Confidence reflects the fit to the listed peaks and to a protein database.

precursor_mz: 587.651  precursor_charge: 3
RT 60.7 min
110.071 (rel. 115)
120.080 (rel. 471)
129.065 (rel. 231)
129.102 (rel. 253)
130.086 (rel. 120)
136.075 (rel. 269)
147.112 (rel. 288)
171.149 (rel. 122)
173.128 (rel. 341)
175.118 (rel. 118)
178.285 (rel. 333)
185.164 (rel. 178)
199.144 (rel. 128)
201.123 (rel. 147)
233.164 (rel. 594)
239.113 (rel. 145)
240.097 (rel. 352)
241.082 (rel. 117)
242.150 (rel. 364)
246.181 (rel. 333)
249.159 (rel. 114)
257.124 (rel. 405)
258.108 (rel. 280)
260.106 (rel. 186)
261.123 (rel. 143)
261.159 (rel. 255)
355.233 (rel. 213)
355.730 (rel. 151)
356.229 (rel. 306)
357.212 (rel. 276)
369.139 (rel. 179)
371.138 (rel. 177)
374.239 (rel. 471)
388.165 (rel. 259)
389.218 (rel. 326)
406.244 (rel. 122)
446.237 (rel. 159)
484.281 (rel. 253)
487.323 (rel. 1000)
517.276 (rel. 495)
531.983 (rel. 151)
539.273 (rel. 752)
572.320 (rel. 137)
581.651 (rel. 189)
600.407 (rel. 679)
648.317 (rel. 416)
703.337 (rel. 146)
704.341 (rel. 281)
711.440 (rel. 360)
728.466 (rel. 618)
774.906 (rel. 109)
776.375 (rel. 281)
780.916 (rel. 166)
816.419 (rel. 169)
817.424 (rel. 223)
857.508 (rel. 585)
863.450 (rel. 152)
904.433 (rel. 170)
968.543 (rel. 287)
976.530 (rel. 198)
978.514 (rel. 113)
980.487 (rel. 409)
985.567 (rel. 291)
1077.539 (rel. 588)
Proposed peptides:
* FLQQMQQEQIIQVK, very strong, 99%
Theoretical neutral mass: 1759.9291 Da | Cleavages seen: 12 of 13 | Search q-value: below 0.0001 | Source protein: Eukaryotic translation initiation factor 2D (EIF2D, P41214) | Species: Homo sapiens | Observed mass: 1759.931 Da | Residues the ladder does not order: F1-L2
Peaks accounted for:
110.071 (rel. 115) <none>
120.080 (rel. 471) <immonium F>
129.065 (rel. 231) <none>
129.102 (rel. 253) <y1-18>
130.086 (rel. 120) <y1-17>
136.075 (rel. 269) <none>
147.112 (rel. 288) <y1>
171.149 (rel. 122) <none>
173.128 (rel. 341) <none>
175.118 (rel. 118) <none>
178.285 (rel. 333) <none>
185.164 (rel. 178) <none>
199.144 (rel. 128) <none>
201.123 (rel. 147) <none>
233.164 (rel. 594) <a2>
239.113 (rel. 145) <none>
240.097 (rel. 352) <internal QE-18>
241.082 (rel. 117) <none>
242.150 (rel. 364) <internal LQ>
246.181 (rel. 333) <y2>
249.159 (rel. 114) <none>
257.124 (rel. 405) <internal QQ>
258.108 (rel. 280) <internal QE>
260.106 (rel. 186) <internal QM>
261.123 (rel. 143) <none>
261.159 (rel. 255) <b2>
355.233 (rel. 213) <internal QII>
355.730 (rel. 151) <none>
356.229 (rel. 306) <y3-18>
357.212 (rel. 276) <y3-17>
369.139 (rel. 179) <none>
371.138 (rel. 177) <none>
374.239 (rel. 471) <y3>
388.165 (rel. 259) <internal QQM>
389.218 (rel. 326) <b3>
406.244 (rel. 122) <none>
446.237 (rel. 159) <none>
484.281 (rel. 253) <y8-18(2+)>
487.323 (rel. 1000) <y4>
517.276 (rel. 495) <b4>
531.983 (rel. 151) <none>
539.273 (rel. 752) <none>
572.320 (rel. 137) <none>
581.651 (rel. 189) <parent-18(3+)>
600.407 (rel. 679) <y5>
648.317 (rel. 416) <b5>
703.337 (rel. 146) <none>
704.341 (rel. 281) <none>
711.440 (rel. 360) <y6-17>
728.466 (rel. 618) <y6>
774.906 (rel. 109) <none>
776.375 (rel. 281) <b6>
780.916 (rel. 166) <none>
816.419 (rel. 169) <none>
817.424 (rel. 223) <none>
857.508 (rel. 585) <y7>
863.450 (rel. 152) <none>
904.433 (rel. 170) <b7>
968.543 (rel. 287) <y8-17>
976.530 (rel. 198) <none>
978.514 (rel. 113) <none>
980.487 (rel. 409) <none>
985.567 (rel. 291) <y8>
1077.539 (rel. 588) <none>

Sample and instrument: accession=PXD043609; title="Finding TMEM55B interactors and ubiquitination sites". Species sampled: Homo sapiens. Sample details: strain: U2OS; material: cells; genotype: overexpression of TMEM55B-GFP; extract: GFP immunoprecipitation, gel bands. The protease here was trypsin. Mass spectrometer Orbitrap Fusion Lumos, fragmentation HCD.